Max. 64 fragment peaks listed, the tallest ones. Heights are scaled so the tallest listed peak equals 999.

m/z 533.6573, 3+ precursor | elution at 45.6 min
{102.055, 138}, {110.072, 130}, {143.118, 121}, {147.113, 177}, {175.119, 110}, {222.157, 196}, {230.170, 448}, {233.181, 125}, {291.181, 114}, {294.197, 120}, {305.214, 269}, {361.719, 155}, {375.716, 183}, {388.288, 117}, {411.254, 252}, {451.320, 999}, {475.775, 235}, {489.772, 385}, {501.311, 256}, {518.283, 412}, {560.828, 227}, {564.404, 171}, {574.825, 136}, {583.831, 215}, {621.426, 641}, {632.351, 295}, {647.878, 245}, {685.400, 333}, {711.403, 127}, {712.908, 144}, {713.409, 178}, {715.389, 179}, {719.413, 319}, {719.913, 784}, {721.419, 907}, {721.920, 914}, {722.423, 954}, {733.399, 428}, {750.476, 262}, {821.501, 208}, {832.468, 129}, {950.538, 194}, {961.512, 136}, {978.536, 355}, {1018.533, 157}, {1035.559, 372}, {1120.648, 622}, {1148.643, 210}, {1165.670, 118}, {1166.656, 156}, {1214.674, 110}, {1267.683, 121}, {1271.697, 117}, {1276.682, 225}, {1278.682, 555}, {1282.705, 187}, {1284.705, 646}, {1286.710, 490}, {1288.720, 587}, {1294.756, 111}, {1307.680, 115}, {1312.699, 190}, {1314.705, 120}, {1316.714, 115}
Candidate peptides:
  [TMTpro]-RGMTVEGLK[TMTpro] (confidence 0.99)
PTMs: a TMTpro tag on the N-terminus and a TMTpro tag on K9
Theoretical neutral mass: 1597.9471 Da
Share of listed intensity explained: 37%
Species: Homo sapiens
Observed mass: 1597.950 Da
Stretches of unproven order: R1-T4
What each peak is:
102.055,E immonium
305.214,intact tag
375.716,b4 2+
451.320,y1
489.772,b6 2+
501.311,b2-NH3
518.283,b7 2+
560.828,y8-H2O 2+
564.404,y2
574.825,b8 2+
621.426,y3
632.351,b3-NH3
733.399,b4-NH3
750.476,y4
832.468,b5-NH3
950.538,a6
961.512,b6-NH3
978.536,b6
1018.533,b7-NH3
1035.559,b7
1120.648,a8
1148.643,b8

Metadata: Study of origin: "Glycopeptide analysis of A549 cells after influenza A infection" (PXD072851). Sample details: organism: Homo sapiens; influenza A virus; strain: A549; material: cells; fraction: F14. The peptides come from proteins digested with trypsin. Fragmentation method: HCD.